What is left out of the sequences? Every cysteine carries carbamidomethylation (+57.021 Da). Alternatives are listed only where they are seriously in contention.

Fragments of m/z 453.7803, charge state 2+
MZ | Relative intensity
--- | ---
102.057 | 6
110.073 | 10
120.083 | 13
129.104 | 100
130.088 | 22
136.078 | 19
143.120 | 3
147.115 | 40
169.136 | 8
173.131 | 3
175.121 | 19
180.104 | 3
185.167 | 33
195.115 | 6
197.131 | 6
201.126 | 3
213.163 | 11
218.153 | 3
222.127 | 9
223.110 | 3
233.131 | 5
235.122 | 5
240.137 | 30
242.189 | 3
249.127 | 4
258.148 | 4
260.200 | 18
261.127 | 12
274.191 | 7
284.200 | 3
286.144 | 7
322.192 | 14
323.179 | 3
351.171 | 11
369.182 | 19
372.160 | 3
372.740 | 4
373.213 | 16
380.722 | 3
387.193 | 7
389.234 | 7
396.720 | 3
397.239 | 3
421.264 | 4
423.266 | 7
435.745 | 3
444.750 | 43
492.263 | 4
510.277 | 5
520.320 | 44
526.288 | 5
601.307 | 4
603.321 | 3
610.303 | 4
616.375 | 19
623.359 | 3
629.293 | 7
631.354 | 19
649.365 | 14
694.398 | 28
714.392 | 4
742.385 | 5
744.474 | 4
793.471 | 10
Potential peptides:
1) IVALHPEK [99%]
Mods: none
Elemental formula: C42H71N11O11
Theoretical neutral mass: 905.5335 Da
Backbone bonds with an ion: 6 of 7
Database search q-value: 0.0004
Species: Carnobacterium maltaromaticum
Residues the ladder does not order: P6-E7
Assignments:
102.057  immonium E
110.073  immonium H
129.104  y1-H2O
130.088  y1-NH3
147.115  y1
185.167  a2
213.163  b2
258.148  y2-H2O
284.200  b3
322.192  int ALH
373.213  y3
380.722  b7^2+
397.239  y7^2+
421.264  int VALH
492.263  y4-H2O
510.277  y4
623.359  y5
694.398  y6
793.471  y7

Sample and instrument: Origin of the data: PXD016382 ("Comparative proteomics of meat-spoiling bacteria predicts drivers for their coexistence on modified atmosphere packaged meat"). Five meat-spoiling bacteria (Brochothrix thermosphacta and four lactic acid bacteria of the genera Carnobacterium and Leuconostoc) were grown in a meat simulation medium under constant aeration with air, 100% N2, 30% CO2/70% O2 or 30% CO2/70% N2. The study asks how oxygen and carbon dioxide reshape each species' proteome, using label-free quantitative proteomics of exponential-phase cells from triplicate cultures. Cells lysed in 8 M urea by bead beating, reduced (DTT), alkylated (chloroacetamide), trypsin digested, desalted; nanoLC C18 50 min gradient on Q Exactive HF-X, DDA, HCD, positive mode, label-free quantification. Sample conditions: material: bacterial cells; medium: meat simulation medium; time: exponential growth phase. Protease for the digest: trypsin. Run on Q Exactive HF-X, fragmented with HCD.